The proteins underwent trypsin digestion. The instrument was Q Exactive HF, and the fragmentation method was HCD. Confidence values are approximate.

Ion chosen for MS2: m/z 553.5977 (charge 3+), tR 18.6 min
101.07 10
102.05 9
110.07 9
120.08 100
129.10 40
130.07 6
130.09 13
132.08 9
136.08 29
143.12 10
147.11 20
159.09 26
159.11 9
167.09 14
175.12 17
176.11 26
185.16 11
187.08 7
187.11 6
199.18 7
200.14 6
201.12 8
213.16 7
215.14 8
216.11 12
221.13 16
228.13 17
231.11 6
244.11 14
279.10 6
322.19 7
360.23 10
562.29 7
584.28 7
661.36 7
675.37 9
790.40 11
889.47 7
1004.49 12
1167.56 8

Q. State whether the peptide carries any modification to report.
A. No, nothing to report.

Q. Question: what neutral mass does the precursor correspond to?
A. 1657.771 Da; that is (m/z − 1.00728) times 3.

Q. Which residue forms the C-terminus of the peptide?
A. R, that is, arginine.

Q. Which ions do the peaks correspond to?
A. 175.12 y1 +R, 360.23 y3 +KG, 562.29 y5 +SD, 675.37 y6 +L, 790.40 y7 +D, 889.47 y8 +V, 1004.49 y9 +D, 1167.56 y10 +Y, 584.28 y10²⁺, 231.11 b2-H2O, 221.13 a2, 201.12 int. LS, 216.11 int. GW-CO, 244.11 int. GW, 279.10 int. YD, 120.08 imm(F), 136.08 imm(Y), 159.09 imm(W)

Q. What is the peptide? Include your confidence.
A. FTGWYDVDLSDKGR
Confidence in the match: confident, 99%

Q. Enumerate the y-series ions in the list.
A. y1, y3, y5, y6, y7, y8, y9 and y10.

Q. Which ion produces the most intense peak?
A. Peak at m/z 120.08, assigned imm(F): the immonium ion of phenylalanine.